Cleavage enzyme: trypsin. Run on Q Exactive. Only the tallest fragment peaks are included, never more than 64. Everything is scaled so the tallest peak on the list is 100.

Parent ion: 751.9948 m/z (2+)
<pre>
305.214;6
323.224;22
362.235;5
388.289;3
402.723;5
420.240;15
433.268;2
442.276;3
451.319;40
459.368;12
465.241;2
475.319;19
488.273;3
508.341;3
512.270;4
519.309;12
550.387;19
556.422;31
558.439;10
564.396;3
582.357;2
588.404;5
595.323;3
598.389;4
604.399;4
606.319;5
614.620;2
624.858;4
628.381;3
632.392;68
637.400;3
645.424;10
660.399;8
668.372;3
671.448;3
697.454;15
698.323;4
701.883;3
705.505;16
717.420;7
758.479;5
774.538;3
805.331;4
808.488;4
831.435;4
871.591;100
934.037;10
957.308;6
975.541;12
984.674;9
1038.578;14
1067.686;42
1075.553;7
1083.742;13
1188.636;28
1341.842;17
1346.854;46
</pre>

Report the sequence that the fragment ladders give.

Charge 2+ and m/z 751.9948 put the neutral mass of the precursor at 1501.975 Da.

y series, C-terminal residue first, counted from water plus a proton (19.018):
y1 451.319: +432.301 = K(+304.21)
y2 564.396: +113.077 = L/I
y4 774.538: +210.142 = tentatively L/I + P, order unknown
y5 871.591: +97.053 = P
y6 984.674: +113.083 = L/I
y7 1083.742: +99.068 = V
Remaining mass between the last y ion and MH+: 419.24 = D with the terminal +304.21

Here is the b series, read from the N-terminus and starting from a proton (1.007):
b1 420.240: +419.233 = D with the terminal +304.21
b2 519.309: +99.069 = V
b3 632.392: +113.083 = L/I

These steps get as far as [TMTpro]-DVLP<210.142>LK[TMTpro], leaving the gaps open. L is written for L/I.

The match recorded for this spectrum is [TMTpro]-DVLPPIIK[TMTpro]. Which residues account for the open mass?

PI accounts for the 210.142 gap (calc. 210.137).
Total: 1501.973 Da calculated, 1501.975 Da from the precursor.

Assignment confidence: probable, 95%
Fragment assignments: 305.214 is cleaved tag | 420.240 is b1 | 451.319 is y1 | 519.309 is b2 | 564.396 is y2 | 604.399 is a3 | 632.392 is b3 | 774.538 is y4 | 808.488 is b5-H2O | 871.591 is y5 | 984.674 is y6 | 1083.742 is y7